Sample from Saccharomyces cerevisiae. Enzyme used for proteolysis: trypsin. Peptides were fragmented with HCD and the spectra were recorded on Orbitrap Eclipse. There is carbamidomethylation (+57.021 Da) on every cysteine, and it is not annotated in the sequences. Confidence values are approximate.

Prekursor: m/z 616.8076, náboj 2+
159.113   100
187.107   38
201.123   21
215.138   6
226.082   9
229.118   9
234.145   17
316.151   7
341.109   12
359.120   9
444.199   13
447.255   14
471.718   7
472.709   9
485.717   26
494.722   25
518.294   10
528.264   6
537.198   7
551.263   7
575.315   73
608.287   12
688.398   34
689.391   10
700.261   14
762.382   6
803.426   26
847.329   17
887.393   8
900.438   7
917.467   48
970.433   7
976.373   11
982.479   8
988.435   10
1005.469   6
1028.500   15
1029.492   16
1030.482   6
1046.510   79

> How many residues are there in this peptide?
Length: 12 residues.

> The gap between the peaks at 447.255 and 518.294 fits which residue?
gap=71.039; residue=alanine (A); residue mass=71.037

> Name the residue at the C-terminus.
Lysine (K).

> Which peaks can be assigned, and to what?
y2 +SK	234.145
y4 +NV	447.255
y5 +A	518.294
y6 +G	575.315
y7 +L	688.398
y8 +D	803.426
y9 +N	917.467
y10 +E	1046.510
b2 +SV	187.107
b3 +E	316.151
y9-NH3	900.438
y10-H2O	1028.500
y10-NH3	1029.492
a2	159.113
int. VE-CO	201.123
int. VE	229.118
int. END-H2O	341.109
int. END	359.120

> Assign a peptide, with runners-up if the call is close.
SVENDLGANVSK, 99%

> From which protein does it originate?
Protein BZZ1 (BZZ1, P38822), residues 243 to 254.